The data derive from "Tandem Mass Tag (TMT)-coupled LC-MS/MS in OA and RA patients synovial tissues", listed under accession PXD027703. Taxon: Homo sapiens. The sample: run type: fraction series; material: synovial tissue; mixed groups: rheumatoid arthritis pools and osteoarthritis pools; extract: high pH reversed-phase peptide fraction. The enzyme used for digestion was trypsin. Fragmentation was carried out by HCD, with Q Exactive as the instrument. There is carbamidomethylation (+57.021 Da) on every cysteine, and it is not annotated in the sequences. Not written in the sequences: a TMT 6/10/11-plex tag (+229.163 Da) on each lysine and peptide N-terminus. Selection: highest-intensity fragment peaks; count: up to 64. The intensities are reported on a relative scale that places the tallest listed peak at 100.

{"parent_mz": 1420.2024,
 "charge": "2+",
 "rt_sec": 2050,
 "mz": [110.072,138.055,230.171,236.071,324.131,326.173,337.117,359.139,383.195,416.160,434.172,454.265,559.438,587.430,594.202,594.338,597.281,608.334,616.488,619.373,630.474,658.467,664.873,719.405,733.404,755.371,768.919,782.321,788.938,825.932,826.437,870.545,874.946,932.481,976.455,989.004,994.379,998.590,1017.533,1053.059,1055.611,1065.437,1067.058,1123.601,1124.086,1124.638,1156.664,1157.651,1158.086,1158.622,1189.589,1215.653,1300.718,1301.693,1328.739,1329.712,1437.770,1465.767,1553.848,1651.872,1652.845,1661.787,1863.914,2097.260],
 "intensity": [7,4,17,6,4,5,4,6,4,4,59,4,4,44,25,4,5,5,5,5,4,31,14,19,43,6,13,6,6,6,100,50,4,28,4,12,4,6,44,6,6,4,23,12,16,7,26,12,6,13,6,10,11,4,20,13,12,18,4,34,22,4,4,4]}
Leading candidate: KAPDAGGCLHADPDLGVLCPTGC (0.99)
Modified residues: only the fixed ones
Formula: C114[13C]8H197N31[15N]2O38S3
Error: +1.2 ppm
Bonds covered: 18 of 22
Source protein: Fibrinogen beta chain (FGB, P02675)
Protein positions: 88-110
Protein's organism: Homo sapiens
Precursor neutral mass: 2838.390 Da
Peptide ends: one end was not made by the enzyme
Residues the ladder does not order: P3-D4, A5-G6, H10-A11, G22-C23
Matched peaks: y2 at 236.071, y3 at 337.117, y4 at 434.172, y5 at 594.202, y9 at 976.455, b1 at 587.430, b2 at 658.467, b4 at 870.545, b6 at 998.590, b7 at 1055.611, b8 at 1215.653, b9 at 1328.739, b11^2 at 768.919, b12 at 1651.872, b12^2 at 826.437, b13^2 at 874.946, b14 at 1863.914, b14^2 at 932.481, b15^2 at 989.004, b16^2 at 1017.533, b17^2 at 1067.058, b18^2 at 1123.601, y4-H2O at 416.160, a1 at 559.438, a2 at 630.474, internal HAD at 324.131, internal PDL at 326.173, internal CPT at 359.139, internal PDLG at 383.195, imm(H) at 110.072, cleaved tag at 230.171